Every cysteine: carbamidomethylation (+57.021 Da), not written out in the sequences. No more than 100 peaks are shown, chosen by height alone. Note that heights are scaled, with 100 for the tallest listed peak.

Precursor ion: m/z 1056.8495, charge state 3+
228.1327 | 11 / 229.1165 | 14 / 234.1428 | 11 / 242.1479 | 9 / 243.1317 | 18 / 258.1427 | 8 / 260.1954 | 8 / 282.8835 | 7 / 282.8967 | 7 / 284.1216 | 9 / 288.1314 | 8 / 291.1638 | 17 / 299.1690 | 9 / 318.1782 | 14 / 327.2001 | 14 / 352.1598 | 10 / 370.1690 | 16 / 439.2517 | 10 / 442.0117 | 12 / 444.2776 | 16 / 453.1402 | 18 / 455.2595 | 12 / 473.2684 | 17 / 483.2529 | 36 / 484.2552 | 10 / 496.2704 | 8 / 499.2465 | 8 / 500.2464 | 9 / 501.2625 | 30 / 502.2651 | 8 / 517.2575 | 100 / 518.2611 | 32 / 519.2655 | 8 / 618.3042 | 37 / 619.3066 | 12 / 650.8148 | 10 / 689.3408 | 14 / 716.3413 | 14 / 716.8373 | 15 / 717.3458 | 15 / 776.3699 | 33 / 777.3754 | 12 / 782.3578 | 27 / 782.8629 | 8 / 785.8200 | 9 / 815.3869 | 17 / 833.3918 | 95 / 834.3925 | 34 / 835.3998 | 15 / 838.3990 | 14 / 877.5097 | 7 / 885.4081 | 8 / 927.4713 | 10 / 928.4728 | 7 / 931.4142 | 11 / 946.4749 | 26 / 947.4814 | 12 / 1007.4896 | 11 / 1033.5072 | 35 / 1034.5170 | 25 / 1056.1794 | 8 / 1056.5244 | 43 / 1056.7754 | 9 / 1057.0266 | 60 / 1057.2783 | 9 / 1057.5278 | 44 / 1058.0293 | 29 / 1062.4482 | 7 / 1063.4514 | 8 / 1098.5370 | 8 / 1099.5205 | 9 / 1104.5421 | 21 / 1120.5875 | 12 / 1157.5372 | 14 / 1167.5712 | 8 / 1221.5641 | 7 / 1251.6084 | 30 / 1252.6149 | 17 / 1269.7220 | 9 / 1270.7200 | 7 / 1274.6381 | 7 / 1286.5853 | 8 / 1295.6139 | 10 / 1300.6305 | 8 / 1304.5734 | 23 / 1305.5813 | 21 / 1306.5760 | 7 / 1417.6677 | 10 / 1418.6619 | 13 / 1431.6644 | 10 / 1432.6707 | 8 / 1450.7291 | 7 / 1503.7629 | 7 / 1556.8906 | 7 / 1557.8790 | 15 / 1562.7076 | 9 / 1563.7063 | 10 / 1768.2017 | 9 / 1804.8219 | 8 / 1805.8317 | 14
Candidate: SVGSGLPLSESGTQMMLEIFASIGSATPEGSK
Match confidence: 99%
PTMs: none | Calculated mass: 3167.5366 Da | Error: -3.1 ppm | Backbone bonds with an ion: 17 of 31 | Source protein: Cullin 7 (CUL7, A0A671YEL9) | Taxon: Sparus aurata | Observed mass: 3167.527 Da | Order not shown by the fragments: S1-L6, P7-E10, S11-Q14, L17-E18, P28-E29, S31-K32
Annotated peaks:
y2+: 234.1428
internal LE: 243.1317
internal SGL: 258.1427
internal PEG: 284.1216
y3+: 291.1638
b5-H2O+: 370.1690
a6+: 473.2684
b6-H2O+: 483.2529
b6-H2O+ isotope: 484.2552
y5-H2O+: 499.2465
b6+: 501.2625
b6+ isotope: 502.2651
y5+: 517.2575
y5+ isotope: 518.2611
y5+ 2nd isotope: 519.2655
y6+: 618.3042
y6+ isotope: 619.3066
y7+: 689.3408
y8+: 776.3699
y8+ isotope: 777.3754
y9-H2O+: 815.3869
y9+: 833.3918
y9+ isotope: 834.3925
y9+ 2nd isotope: 835.3998
b10+: 927.4713
b10+ isotope: 928.4728
y10+: 946.4749
y10+ isotope: 947.4814
y11+: 1033.5072
y11+ isotope: 1034.5170
y12+: 1104.5421
y13+: 1251.6084
y13+ isotope: 1252.6149
b14+: 1300.6305
b15+: 1431.6644
b15+ isotope: 1432.6707
b16+: 1562.7076
b16+ isotope: 1563.7063
b18+: 1804.8219
b18+ isotope: 1805.8317

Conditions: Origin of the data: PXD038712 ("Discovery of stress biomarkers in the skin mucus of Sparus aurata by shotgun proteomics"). The material is from Sparus aurata. Conditions of this sample: material: skin mucus; treatment: hypoxia. Digest: trypsin. Which instrument? Q Exactive.